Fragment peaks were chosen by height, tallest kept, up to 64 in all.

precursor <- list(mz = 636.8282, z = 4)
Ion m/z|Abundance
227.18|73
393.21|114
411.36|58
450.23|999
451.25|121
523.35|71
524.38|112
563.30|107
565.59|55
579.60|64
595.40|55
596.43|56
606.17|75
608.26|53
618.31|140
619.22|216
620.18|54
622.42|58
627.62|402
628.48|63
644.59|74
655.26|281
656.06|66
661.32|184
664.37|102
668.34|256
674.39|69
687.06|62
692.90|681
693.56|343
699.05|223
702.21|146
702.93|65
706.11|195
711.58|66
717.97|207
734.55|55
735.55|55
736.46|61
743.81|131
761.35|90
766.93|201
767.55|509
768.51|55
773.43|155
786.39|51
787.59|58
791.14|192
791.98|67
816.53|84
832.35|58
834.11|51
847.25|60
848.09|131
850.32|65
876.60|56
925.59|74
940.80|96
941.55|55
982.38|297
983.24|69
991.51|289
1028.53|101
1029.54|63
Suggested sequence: LIALLAN[+0.9840]GEFHSGEQLGETLGMSR (highly likely); or LIALLANGEFHSGEQ[+0.9840]LGETLGMSR (less likely)
Modifications: deamidation on N7
Precursor error: +5.8 ppm
Share of listed intensity explained: 34%
From protein: Bifunctional ligase/repressor BirA (birA, P06709)
Observed mass: 2543.284 Da
Interpreted peaks under the best match: y3 +MSR 393.21 | y4 +G 450.23 | y5 +L 563.30 | y6 +T 664.37 | y22³⁺ 773.43 | b2 +LI 227.18 | b4 +AL 411.36 | b5 +L 524.38 | b6 +A 595.40 | b8 +N[+0.9840]G 767.55 | b16²⁺ 848.09 | b17²⁺ +G 876.60 | b18²⁺ +E 940.80 | b19²⁺ +T 991.51 | y8-H2O 832.35 | y4 M+1 451.25 | b8 M+1 768.51

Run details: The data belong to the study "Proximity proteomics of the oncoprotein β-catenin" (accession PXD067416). Sample source (organism): Homo sapiens. Experimental condition: strain: HEK293T; material: cells, streptavidin pull-down of biotinylated proteins; genotype: BioID-CTNNB1 fusion, transient; treatment: biotin; dose: 50 µM biotin; time: 18 h biotin labelling; medium: DMEM with 10% fetal bovine serum. The sample was digested using trypsin. For these measurements the instrument was LTQ Orbitrap Velos and fragmentation was done by CID. Low-resolution MS/MS; allow 0.5 m/z on fragment masses.